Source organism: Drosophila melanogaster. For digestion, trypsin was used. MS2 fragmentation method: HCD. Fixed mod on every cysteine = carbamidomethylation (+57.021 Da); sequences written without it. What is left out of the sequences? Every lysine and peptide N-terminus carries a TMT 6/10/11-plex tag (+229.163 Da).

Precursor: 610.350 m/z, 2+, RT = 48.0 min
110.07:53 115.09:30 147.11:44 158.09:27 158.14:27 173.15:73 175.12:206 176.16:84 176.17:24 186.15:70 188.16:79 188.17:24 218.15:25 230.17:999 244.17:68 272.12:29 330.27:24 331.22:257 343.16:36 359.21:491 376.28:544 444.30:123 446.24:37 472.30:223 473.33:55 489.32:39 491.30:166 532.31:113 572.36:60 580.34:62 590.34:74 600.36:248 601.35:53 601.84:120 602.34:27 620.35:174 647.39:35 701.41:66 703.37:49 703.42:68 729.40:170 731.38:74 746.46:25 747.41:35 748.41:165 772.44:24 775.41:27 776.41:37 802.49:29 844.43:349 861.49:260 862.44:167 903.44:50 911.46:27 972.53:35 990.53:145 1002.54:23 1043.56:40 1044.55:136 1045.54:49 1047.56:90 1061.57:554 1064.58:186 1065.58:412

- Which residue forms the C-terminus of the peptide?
  Lysine, symbol K.

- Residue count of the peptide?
  7 residues in total.

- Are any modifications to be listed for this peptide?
  No, none to report.

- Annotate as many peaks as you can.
  - y1, 376.28
- y2, 491.30
- y5, 748.41
- y6, 861.49
- b1, 359.21
- b2, 472.30
- b5, 729.40
- b6, 844.43
- y4-H2O, 601.35
- y4-NH3, 602.34
- y5-NH3, 731.38
- a1, 331.22
- a2, 444.30
- a5, 701.41
- prec-NH3++, 601.84
- whole tag, 230.17

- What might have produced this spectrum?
  ELEGADK, 95%

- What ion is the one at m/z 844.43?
  Ion: b6. m/z: 844.43. Corresponds to the first 6 residues (ELEGAD), charge 1+.

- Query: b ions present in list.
  b1, b2, b5 and b6.

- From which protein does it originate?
  AT30881p (CG13021, Q7JYP1), residues 125 to 131 (shared; other genes: 1).

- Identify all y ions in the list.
  y1, y2, y5 and y6.